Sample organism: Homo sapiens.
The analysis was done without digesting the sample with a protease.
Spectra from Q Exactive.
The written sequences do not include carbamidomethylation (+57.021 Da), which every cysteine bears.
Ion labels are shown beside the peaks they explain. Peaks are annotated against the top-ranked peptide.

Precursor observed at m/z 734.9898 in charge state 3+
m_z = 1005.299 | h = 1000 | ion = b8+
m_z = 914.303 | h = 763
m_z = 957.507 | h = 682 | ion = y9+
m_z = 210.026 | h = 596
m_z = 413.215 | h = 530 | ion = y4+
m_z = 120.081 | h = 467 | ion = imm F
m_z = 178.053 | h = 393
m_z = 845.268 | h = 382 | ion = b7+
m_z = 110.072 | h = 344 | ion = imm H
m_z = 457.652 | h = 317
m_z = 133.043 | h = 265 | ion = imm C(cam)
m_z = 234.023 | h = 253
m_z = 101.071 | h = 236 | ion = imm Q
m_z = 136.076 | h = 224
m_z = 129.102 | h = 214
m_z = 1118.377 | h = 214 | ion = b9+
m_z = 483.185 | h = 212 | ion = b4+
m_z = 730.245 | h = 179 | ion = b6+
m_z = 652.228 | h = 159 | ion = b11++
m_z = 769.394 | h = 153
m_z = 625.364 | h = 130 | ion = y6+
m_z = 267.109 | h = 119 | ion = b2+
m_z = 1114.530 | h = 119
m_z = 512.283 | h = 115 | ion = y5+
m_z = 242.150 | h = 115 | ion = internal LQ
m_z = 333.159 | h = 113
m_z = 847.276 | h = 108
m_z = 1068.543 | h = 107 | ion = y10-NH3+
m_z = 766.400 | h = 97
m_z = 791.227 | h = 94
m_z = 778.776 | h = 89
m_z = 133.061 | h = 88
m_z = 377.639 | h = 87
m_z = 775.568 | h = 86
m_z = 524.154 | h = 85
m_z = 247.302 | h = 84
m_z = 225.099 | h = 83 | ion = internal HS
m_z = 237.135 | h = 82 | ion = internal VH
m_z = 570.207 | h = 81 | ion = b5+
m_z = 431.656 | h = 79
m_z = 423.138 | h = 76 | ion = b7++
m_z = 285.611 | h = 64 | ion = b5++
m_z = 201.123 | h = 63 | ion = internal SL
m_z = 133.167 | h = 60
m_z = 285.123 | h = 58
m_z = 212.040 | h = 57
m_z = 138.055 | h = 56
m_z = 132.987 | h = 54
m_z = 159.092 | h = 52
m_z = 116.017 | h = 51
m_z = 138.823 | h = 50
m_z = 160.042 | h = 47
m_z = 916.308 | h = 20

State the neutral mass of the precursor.
2201.948 Da, where the mass equals 3 times (m/z − 1.00728).

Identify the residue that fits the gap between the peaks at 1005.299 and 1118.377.
The difference is 113.078, which corresponds to leucine or isoleucine (L/I), residue mass 113.084.

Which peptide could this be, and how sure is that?
HESESCDCLQGFQIVHSLG
Conf.: 99%

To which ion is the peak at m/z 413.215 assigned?
The peak at m/z 413.215 belongs to y4+, i.e. the last 4 residues (HSLG), charge 1+.

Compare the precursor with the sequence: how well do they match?
Theoretical m/z = 734.9896, thus error = +0.3 ppm.

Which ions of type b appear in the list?
b2, b4, b5, b6, b7, b8, b9 and b11.

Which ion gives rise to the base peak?
That peak, m/z 1005.299, is b8+: the first 8 residues (HESESCDC), charge 1+.